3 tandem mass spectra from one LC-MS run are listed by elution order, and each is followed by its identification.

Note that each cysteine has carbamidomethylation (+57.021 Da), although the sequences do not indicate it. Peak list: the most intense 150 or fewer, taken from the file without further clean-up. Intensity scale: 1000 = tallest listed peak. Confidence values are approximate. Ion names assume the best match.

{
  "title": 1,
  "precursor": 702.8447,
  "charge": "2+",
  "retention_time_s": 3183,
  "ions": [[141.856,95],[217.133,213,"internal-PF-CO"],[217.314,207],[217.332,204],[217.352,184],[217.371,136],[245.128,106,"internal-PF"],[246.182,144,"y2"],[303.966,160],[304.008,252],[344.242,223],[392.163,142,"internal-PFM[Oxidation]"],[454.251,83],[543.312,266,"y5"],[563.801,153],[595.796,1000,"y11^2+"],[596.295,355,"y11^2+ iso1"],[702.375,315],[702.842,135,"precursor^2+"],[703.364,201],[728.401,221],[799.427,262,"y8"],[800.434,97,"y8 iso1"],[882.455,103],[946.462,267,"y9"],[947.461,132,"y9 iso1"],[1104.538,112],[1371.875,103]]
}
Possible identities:
  VDPFM[Oxidation]ANAPAEVK - high
Matched intensity: 53%
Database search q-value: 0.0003
Order not fixed by the main ion series: V1-D2, P3-F4, A6-A8, P9-E11, V12-K13

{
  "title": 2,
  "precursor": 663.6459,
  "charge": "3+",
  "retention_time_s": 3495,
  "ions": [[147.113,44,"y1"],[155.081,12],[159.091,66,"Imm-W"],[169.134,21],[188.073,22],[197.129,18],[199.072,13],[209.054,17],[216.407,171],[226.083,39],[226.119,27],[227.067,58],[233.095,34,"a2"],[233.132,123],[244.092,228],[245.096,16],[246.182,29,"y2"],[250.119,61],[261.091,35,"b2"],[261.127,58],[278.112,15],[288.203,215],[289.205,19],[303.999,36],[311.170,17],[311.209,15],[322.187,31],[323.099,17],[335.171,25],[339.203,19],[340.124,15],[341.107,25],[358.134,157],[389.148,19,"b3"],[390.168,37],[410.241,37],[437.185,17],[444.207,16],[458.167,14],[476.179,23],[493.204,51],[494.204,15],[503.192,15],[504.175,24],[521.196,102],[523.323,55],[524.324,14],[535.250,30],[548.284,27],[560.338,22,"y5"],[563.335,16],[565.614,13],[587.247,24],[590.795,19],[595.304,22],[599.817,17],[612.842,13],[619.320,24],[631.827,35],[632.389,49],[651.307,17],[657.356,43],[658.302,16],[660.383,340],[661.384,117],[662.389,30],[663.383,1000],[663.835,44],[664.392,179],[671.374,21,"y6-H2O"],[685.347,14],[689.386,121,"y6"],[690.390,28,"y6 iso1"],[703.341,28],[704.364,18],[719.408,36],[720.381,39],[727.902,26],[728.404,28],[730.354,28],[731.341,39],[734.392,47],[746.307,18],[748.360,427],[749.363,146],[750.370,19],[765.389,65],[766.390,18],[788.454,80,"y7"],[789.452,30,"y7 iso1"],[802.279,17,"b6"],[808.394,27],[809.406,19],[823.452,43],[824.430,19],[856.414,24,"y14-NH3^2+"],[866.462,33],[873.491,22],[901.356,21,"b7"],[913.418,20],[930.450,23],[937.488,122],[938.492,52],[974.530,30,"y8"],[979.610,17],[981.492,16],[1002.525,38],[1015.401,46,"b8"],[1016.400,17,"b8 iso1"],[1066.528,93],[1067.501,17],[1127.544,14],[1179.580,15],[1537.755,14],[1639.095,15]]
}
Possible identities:
  MEQEHM[Oxidation]VNWVEQSVVK - fairly high
Matched intensity: 11%
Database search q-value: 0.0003
Order not fixed by the main ion series: M1-E2, E4-M6, Q12-V14
Likely interfering peptide: M[Oxidation]IEAM[Oxidation]GFTGPLK [z=2] - 261.127 b2, 390.168 b3, 662.389 y6, 719.408 y7, 937.488 y9, 1066.528 y10

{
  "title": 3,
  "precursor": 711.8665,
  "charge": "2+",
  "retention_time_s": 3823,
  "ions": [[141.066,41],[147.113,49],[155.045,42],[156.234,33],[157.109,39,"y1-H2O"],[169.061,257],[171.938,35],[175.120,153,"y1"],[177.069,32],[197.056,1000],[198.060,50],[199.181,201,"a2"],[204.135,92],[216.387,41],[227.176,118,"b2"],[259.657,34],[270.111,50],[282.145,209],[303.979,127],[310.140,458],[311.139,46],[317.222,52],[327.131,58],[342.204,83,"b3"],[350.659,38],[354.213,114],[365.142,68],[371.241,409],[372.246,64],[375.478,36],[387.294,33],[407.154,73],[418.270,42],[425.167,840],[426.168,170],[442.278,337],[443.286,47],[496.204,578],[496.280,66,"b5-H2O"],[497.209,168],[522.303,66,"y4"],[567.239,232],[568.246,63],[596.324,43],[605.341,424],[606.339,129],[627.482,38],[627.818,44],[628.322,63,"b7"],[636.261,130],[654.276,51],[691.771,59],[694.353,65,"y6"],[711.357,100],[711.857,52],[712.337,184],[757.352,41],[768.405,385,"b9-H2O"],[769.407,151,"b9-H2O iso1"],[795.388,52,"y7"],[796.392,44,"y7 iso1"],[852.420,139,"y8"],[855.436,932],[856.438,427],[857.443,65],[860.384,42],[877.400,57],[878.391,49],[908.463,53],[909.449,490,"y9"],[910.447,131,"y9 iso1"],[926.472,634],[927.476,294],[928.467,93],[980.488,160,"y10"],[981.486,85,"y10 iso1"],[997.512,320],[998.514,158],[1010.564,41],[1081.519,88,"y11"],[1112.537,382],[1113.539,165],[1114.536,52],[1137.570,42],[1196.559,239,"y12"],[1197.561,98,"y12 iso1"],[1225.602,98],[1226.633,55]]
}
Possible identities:
  LLDTAGGTGDISFR - high
Matched intensity: 21%
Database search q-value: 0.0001
Order not fixed by the main ion series: G9-D10, I11-F13

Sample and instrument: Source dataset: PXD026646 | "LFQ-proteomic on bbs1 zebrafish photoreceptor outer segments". The origin of the sample is Danio rerio. Experimental condition: material: photoreceptor outer segments (retina); genotype: bbs1 knockout; time: adult, 5 months; extract: sucrose gradient enriched outer segments. enzyme=trypsin. Spectra from Q Exactive HF, fragmentation method HCD.